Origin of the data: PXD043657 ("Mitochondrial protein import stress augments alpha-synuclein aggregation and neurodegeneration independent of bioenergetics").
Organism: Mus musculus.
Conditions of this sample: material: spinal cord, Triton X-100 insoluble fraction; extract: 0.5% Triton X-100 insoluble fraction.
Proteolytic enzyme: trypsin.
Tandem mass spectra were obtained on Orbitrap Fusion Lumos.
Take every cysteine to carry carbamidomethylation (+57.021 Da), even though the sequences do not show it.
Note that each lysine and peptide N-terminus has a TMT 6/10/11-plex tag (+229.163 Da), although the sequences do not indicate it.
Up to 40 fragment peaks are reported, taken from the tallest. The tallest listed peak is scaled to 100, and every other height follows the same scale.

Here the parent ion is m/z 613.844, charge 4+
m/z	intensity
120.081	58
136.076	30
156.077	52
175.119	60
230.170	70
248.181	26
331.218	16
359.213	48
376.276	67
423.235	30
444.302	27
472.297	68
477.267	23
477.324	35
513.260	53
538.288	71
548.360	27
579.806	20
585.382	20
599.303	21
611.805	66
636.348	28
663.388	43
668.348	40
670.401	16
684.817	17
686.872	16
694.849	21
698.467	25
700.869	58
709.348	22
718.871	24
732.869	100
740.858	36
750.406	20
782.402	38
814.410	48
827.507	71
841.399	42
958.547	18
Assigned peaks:
| m/z | ion |
|---|---|
| 376.276 | y1 |
| 477.324 | y2 |
| 548.360 | y3 |
| 663.388 | y4 |
| 538.288 | b5 2+ |
| 611.805 | b6 2+ |
| 668.348 | b7 2+ |
| 732.869 | b8 2+ |
| 782.402 | b9 2+ |
| 230.170 | cleaved tag |
Ranked matches:
* DKEEDM[Oxidation]LEVLLDATK | confident
Monoisotopic mass: 2451.3387 Da; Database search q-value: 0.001; Measured neutral mass: 2451.347 Da; Stretches of unproven order: D1-D5